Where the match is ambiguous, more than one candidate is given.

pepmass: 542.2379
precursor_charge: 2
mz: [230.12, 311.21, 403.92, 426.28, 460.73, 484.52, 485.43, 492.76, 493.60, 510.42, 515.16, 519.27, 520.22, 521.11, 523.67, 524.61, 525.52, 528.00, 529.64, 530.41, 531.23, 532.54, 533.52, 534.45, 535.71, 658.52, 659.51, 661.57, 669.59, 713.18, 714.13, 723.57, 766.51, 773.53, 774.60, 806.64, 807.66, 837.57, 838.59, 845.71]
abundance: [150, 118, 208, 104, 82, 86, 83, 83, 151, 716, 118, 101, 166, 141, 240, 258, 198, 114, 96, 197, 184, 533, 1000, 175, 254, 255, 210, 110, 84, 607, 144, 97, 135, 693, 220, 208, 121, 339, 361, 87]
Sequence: YM[Oxidation]DPEADVK
Match confidence: high, 99%
Formula: C46H70N10O18S; Calculated monoisotopic mass: 1082.4590 Da; Mass error: +2.0 ppm; Backbone bonds with an ion: 4 of 8; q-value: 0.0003; Neutral mass: 1082.461 Da
Assigned peaks: 311.21 -> b(2), 426.28 -> b(3), 533.52 -> precursor-H2O++, 658.52 -> y(6), 723.57 -> b(6), 773.53 -> y(7), 774.60 -> y(7) 13C, 838.59 -> b(7)

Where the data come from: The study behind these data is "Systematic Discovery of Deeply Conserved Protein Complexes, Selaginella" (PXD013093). In terms of species, the sample is from Selaginella moellendorffii. Recorded for this sample: run type: fraction series; material: green tissue; extract: native protein extract, size exclusion chromatography; fraction: SEC fraction 06. Protease used: trypsin. Instrument of acquisition: Orbitrap Fusion Lumos. Fragment masses are of low resolution, good to about 0.5 m/z.